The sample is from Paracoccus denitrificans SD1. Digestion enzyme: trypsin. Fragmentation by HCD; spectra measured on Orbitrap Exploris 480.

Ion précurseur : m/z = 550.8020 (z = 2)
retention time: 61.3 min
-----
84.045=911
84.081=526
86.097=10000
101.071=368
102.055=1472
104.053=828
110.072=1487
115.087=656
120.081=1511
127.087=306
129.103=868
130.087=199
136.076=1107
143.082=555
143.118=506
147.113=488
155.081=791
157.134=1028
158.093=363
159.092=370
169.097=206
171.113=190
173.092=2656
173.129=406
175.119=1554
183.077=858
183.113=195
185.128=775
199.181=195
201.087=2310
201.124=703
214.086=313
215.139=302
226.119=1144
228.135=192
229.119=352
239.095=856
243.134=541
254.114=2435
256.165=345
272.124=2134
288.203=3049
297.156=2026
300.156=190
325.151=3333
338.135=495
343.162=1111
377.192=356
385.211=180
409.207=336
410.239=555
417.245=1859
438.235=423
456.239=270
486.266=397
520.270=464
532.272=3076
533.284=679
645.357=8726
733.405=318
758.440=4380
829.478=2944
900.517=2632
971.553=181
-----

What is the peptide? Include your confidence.
EAAAILDELR, firm

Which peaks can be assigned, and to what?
{"86.097": "L/I immonium", "645.357": "y5", "758.440": "y6", "325.151": "b4-H2O", "532.272": "y4", "288.203": "y2", "829.478": "y7", "173.092": "a2", "900.517": "y8", "254.114": "b3-H2O", "201.087": "b2", "272.124": "b3", "417.245": "y3", "175.119": "y1", "102.055": "a1", "343.162": "b4", "157.134": "internal AI-CO", "84.045": "E-H2O immonium", "183.077": "b2-H2O", "185.128": "internal AI", "201.124": "internal LD-CO", "115.087": "internal AA-CO", "143.082": "internal AA", "243.134": "internal EL", "438.235": "b5-H2O", "158.093": "y1-NH3", "229.119": "internal LD", "256.165": "internal AAI", "215.139": "internal EL-CO", "971.553": "y9"}

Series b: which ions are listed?
b2, b3 and b4.